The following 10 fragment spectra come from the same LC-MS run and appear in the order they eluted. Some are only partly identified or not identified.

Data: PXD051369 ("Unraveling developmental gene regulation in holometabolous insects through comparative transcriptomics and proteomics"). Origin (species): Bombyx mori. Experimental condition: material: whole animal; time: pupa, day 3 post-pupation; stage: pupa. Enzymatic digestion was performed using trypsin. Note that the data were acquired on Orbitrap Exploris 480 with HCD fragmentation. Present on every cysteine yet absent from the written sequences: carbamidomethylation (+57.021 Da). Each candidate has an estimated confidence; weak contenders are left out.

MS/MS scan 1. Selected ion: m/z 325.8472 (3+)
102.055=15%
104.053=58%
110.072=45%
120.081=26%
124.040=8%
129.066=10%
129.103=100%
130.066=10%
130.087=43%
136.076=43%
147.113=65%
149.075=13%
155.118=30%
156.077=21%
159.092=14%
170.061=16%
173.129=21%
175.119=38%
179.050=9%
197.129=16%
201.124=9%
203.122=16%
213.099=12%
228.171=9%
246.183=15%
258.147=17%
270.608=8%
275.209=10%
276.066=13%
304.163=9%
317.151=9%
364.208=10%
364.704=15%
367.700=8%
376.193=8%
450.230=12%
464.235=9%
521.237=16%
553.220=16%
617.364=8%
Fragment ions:
129.103 → y1-H2O+
147.113 → y1+
104.053 → immonium M
130.087 → y1-NH3+
246.183 → y2+
228.171 → b2+
First choice: KVMQQDVK [doubtful]; VMQQDVKK [doubtful]
More than one sequence is compatible with the scan.

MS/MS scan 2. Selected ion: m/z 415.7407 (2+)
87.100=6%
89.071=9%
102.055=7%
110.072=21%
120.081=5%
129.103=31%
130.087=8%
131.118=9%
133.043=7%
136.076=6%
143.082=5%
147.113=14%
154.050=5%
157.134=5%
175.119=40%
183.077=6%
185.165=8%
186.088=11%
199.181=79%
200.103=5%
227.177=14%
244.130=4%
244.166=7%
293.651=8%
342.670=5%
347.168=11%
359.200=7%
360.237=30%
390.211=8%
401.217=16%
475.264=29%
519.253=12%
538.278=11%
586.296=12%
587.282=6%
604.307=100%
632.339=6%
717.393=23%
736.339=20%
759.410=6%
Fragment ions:
604.307 → y5+
199.181 → a2+
175.119 → y1+
360.237 → y3+
475.264 → y4+
717.393 → y6+
227.177 → b2+
586.296 → y5-H2O+
293.651 → y5-H2O++
102.055 → immonium E
359.200 → y6++
587.282 → y5-NH3+
First choice: LIEDGKR [fairly confident]
Modified residues: none
Theoretical neutral mass: 829.4658 Da
Explained intensity: 57%
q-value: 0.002
Protein's organism: Bombyx mori
Residues whose order the peaks leave open: G5-K6

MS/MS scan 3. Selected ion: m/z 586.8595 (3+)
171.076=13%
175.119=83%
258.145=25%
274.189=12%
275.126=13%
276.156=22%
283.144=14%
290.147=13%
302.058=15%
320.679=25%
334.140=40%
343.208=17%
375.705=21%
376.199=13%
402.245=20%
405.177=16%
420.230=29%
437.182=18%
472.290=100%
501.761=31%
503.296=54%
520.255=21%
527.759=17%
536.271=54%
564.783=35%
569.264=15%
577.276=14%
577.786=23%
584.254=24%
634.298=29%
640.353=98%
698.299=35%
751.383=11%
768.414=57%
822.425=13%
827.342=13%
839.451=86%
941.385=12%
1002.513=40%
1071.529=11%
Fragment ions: nothing assigned
First choice: no reliable match

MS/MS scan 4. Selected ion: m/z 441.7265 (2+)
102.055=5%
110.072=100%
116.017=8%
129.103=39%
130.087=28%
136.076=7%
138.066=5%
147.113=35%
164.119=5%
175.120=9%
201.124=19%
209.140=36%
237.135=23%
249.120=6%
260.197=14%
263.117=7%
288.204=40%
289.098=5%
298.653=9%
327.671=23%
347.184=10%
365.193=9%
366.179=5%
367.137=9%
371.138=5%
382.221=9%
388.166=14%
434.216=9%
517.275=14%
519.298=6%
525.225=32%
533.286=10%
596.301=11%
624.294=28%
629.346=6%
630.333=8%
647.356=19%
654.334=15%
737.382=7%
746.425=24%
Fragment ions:
110.072 → immonium H
288.204 → y2+
327.671 → y5++
201.124 → a2+
654.334 → y5+
517.275 → y4+
175.120 → y1+
367.137 → internal HND
366.179 → b3+
First choice: DIHNDIR [tentative]
Looks chimeric with: HVQCVLK (2+), giving y1+ 147.113, b2+ 237.135, y2+ 260.197, b3+ 365.193, y4+ 519.298, b4+ 525.225, b5+ 624.294, y5+ 647.356, b6+ 737.382, y6+ 746.425

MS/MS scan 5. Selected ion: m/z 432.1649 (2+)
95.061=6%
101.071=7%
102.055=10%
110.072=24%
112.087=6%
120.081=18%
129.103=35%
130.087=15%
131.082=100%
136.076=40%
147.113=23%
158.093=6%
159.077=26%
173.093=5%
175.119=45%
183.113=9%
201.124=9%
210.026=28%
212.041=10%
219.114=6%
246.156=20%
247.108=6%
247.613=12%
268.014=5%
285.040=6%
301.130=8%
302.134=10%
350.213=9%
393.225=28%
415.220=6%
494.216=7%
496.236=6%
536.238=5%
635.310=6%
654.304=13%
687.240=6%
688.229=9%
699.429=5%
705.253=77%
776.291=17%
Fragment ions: nothing assigned
First choice: unassigned

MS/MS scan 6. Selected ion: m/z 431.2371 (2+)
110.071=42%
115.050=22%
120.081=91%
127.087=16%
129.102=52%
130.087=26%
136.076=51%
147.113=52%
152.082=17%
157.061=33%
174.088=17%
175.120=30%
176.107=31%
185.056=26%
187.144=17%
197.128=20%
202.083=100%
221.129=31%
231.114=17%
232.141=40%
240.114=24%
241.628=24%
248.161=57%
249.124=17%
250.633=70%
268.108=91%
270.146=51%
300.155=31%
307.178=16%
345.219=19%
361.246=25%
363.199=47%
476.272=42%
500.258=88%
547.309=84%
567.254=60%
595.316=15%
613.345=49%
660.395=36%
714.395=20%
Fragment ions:
202.083 → b2+
547.309 → y5+
248.161 → y2+
129.102 → y1-H2O+
147.113 → y1+
476.272 → y4+
660.395 → y6+
300.155 → internal IAD
185.056 → b2-NH3+
130.087 → y1-NH3+
361.246 → y3+
174.088 → a2+
First choice: SNIADLTK [confident]
Modified residues: none
Theoretical neutral mass: 860.4603 Da
Explained intensity: 34%
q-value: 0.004
Residues whose order the peaks leave open: S1-N2

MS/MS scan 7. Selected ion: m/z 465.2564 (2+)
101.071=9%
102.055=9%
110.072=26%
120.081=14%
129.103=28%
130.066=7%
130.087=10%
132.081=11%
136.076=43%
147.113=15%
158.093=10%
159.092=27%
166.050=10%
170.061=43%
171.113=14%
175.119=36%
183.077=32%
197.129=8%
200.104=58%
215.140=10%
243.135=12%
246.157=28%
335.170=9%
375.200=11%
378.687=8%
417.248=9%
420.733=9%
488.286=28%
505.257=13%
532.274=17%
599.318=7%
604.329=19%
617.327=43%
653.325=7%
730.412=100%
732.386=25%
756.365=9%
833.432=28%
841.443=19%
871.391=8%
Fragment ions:
730.412 → y6+
200.104 → b2+
617.327 → y5+
175.119 → y1+
183.077 → b2-NH3+
246.157 → y2+
488.286 → y4+
841.443 → y7-NH3+
243.135 → internal LE
375.200 → y3+
215.140 → internal LE-CO
158.093 → y1-NH3+
102.055 → immonium E
101.071 → immonium Q
420.733 → y7-H2O++
599.318 → y5-H2O+
First choice: AQLEIEAR [confident]
Modified residues: none
Theoretical neutral mass: 928.4978 Da
Explained intensity: 51%
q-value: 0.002
Residues whose order the peaks leave open: A1-Q2

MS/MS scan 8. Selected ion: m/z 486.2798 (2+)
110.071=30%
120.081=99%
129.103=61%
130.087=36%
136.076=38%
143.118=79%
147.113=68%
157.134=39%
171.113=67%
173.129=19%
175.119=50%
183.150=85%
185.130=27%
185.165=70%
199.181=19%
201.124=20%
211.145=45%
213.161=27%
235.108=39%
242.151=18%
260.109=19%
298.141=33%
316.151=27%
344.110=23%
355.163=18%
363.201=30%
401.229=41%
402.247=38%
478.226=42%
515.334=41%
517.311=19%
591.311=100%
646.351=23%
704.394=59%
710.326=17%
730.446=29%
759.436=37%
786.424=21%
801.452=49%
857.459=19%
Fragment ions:
591.311 → y5+
143.118 → a2+
171.113 → b2+
704.394 → y6+
175.119 → y1+
801.452 → y7+
478.226 → y4+
401.229 → y7++
363.201 → y3+
First choice: GLPLIDTSR [confident]
Modified residues: none
Theoretical neutral mass: 970.5447 Da
Explained intensity: 32%
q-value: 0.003
Protein's organism: Bombyx mori
Residues whose order the peaks leave open: G1-L2, T7-S8

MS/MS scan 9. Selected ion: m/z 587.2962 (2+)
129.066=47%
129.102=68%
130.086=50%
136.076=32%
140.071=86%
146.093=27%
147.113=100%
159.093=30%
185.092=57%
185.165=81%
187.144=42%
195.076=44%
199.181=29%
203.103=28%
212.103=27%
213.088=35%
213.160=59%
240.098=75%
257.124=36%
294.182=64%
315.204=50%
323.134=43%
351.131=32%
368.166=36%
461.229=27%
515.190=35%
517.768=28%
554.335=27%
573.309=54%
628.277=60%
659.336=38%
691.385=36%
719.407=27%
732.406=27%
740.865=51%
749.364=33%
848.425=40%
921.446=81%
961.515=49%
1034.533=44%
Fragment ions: nothing assigned
First choice: unknown

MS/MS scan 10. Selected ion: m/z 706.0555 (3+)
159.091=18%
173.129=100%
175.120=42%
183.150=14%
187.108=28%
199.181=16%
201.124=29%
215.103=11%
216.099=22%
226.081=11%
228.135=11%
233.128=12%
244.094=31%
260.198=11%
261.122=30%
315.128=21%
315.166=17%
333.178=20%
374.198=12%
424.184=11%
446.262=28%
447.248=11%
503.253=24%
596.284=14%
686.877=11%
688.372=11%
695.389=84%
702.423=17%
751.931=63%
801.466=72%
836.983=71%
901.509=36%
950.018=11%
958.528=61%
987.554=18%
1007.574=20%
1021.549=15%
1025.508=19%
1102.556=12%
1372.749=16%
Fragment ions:
173.129 → a2+
695.389 → y11++
801.466 → y13++
836.983 → y14++
751.931 → y12++
958.528 → y16++
175.120 → y1+
901.509 → y15++
244.094 → internal NE
201.124 → b2+
216.099 → internal NT
1007.574 → y8+
315.166 → b3+
1372.749 → y11-NH3+
228.135 → internal LN
226.081 → internal NE-H2O
447.248 → y7-NH3++
950.018 → y16-NH3++
686.877 → y11-NH3++
First choice: SLNEAVIPERPFFNTLLR [fairly confident]
Modified residues: none
Theoretical neutral mass: 2115.1477 Da
Explained intensity: 67%
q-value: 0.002
Protein's organism: Bombyx mori
Residues whose order the peaks leave open: S1-L2, P8-R10, P11-L17